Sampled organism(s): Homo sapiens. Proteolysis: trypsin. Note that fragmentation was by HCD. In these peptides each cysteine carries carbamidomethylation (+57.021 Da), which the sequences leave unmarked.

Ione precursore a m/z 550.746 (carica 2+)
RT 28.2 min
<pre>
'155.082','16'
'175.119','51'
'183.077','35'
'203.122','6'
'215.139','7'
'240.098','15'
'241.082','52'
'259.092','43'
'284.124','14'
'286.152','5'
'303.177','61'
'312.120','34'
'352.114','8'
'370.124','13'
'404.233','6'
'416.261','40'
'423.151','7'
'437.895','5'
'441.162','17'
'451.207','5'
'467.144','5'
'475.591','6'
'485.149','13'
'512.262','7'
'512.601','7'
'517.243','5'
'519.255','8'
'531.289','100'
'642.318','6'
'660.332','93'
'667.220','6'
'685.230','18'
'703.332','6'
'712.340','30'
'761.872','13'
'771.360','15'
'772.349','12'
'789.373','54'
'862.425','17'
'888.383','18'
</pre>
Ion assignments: y1 +R (175.12), y2 +Q (303.18), y3 +L (416.26), y4 +D (531.29), y5 +E (660.33), y6 +E (789.37), b2 +(pyro)-QA (183.08), b3 +E (312.12), b4 +E (441.16), b6 +ED (685.23), y2-NH3 (286.15), y5-H2O (642.32), y6-H2O (771.36), y6-NH3 (772.35), b4-H2O (423.15), b6-H2O (667.22), a2 (155.08), a3 (284.12), internal EE-H2O (241.08), internal EE (259.09)
Candidate: (pyro)-QAEEEDLQR, very high
Mods: cyclisation to pyroglutamate on the N-terminus | Molecular formula: C44H69N13O20 | Matched intensity: 77% | Bonds covered: 7 of 8 | Protein match: Rabenosyn-5 (RBSN, Q9H1K0) | Location: 511-519